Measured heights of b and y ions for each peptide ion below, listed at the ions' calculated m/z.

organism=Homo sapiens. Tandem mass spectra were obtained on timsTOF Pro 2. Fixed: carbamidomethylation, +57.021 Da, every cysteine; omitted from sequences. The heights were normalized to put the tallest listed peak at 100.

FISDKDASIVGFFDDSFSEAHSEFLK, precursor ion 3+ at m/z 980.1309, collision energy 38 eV
261.16 10 b2
407.27 7 y3
463.22 8 b4
524.26 12 y9 2+
536.31 4 y4
567.30 8 b11 2+
591.31 9 b5
597.79 10 y10 2+
623.34 7 y5
640.83 9 b12 2+
641.31 8 y11 2+
706.34 6 b6
714.36 6 b13 2+
760.40 1 y6
777.38 1 b7
829.39 15 b15 2+
829.87 9 y14 2+
831.44 15 y7
864.41 7 b8
872.91 8 b16 2+
903.40 14 y15 2+
931.92 11 y16 2+
946.44 9 b17 2+
960.48 11 y8
977.49 3 b9
981.45 100 y17 2+
989.96 3 b18 2+
1037.99 10 y18 2+
1047.51 7 y9
1054.48 8 b19 2+
1076.56 8 b10
1081.51 14 y19 2+
1090.00 5 b20 2+
1117.03 6 y20 2+
1133.58 5 b11
1158.53 7 b21 2+
1174.54 8 y21 2+
1194.58 7 y10
1238.59 6 y22 2+
1266.56 5 b23 2+
1280.65 6 b12
1281.61 5 y11
1296.10 7 y23 2+
1339.62 8 y24 2+
1340.10 6 b24 2+
1396.64 6 y12
1396.64 6 b25 2+
1511.66 7 y13

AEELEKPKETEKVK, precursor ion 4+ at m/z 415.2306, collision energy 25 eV
374.28 51 y3
479.78 97 y8 2+
543.83 100 y9 2+
604.37 84 y5
608.35 81 y10 2+
664.89 99 y11 2+
733.41 90 y6
861.50 27 y7
958.56 79 y8

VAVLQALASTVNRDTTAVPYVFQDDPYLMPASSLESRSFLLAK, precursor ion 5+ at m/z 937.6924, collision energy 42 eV
383.27 35 b4
511.32 34 b5
582.36 60 b6
625.86 58 y11 2+
695.45 46 b7
753.42 94 y14 2+
766.48 37 b8
818.94 71 y15 2+
820.95 51 b16 2+
853.51 51 b9
856.47 100 b17 2+
875.48 61 y16 2+
906.00 23 b18 2+
954.53 58 b19 2+
957.01 34 y17 2+
1005.54 55 y18 2+
1063.05 55 y19 2+
1085.60 42 b21 2+
1120.57 50 y20 2+
1184.60 41 y21 2+
1258.13 66 y22 2+
1307.66 52 y23 2+
1505.83 59 y14

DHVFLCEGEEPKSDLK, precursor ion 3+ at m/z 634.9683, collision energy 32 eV
253.09 46 b2
352.16 40 b3
408.73 52 y7 2+
499.23 65 b4
501.76 51 y9 2+
544.23 66 b9 2+
612.31 43 b5
687.40 44 y6
702.84 100 y12 2+
772.34 42 b6
776.37 41 y13 2+
816.45 44 y7
822.35 65 b14 2+
901.39 29 b7
945.49 67 y8
1087.45 29 b9
1291.58 40 y11

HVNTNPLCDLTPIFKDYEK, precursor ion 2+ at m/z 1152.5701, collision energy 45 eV
554.25 100 y4
566.27 93 b5
682.34 61 y5
1039.55 65 y8
1265.59 11 b11
1368.70 50 y11

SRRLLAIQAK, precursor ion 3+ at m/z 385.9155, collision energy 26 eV
346.21 20 y3
349.23 100 b6 2+
400.24 35 b3
405.77 64 b7 2+
456.80 40 y8 2+
459.29 39 y4
469.80 62 b8 2+
505.32 32 b9 2+
530.33 40 y5
626.41 50 b5
643.41 34 y6
697.45 30 b6
810.53 41 b7
938.59 24 b8